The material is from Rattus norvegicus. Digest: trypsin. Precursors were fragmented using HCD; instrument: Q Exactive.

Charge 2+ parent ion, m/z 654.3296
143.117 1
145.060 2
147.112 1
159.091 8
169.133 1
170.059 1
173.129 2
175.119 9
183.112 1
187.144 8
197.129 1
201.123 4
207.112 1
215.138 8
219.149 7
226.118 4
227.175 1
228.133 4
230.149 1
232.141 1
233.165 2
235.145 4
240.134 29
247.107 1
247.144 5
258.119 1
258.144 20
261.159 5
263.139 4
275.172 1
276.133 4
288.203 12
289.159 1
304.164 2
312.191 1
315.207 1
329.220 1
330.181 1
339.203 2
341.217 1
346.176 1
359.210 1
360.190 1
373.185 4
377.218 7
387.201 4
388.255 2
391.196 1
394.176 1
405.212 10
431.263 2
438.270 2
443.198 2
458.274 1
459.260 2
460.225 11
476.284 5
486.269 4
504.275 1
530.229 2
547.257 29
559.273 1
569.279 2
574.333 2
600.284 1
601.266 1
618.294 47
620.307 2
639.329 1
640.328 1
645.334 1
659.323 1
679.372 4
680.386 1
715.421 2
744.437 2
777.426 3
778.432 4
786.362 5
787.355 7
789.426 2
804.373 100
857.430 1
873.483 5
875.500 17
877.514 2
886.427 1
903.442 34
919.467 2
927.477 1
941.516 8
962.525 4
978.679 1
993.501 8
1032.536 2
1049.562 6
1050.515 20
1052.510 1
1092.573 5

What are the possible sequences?
GSIFVWASGNGGR 0.99

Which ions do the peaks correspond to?
| m/z | ion |
|---|---|
| 175.119 | y(1) |
| 232.141 | y(2) |
| 289.159 | y(3) |
| 460.225 | y(5) |
| 547.257 | y(6) |
| 618.294 | y(7) |
| 804.373 | y(8) |
| 903.442 | y(9) |
| 1050.515 | y(10) |
| 145.060 | b(2) |
| 258.144 | b(3) |
| 405.212 | b(4) |
| 504.275 | b(5) |
| 443.198 | y(5)-NH3 |
| 530.229 | y(6)-NH3 |
| 600.284 | y(7)-H2O |
| 601.266 | y(7)-NH3 |
| 786.362 | y(8)-H2O |
| 394.176 | y(8)-NH3 2+ |
| 240.134 | b(3)-H2O |
| 387.201 | b(4)-H2O |
| 486.269 | b(5)-H2O |
| 230.149 | a(3) |
| 377.218 | a(4) |
| 476.284 | a(5) |
| 173.129 | internal-SI-CO |
| 183.112 | internal-SI-H2O |
| 201.123 | internal-SI |
| 219.149 | internal-FV-CO |
| 233.165 | internal-IF-CO |
| 247.144 | internal-FV |
| 261.159 | internal-IF |
| 159.091 | immonium W |

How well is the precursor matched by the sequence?
+2.2 ppm, based on a calculated m/z of 654.3282.

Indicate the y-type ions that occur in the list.
y1, y2, y3, y5, y6, y7, y8, y9 and y10.

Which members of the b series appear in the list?
b2, b3, b4 and b5.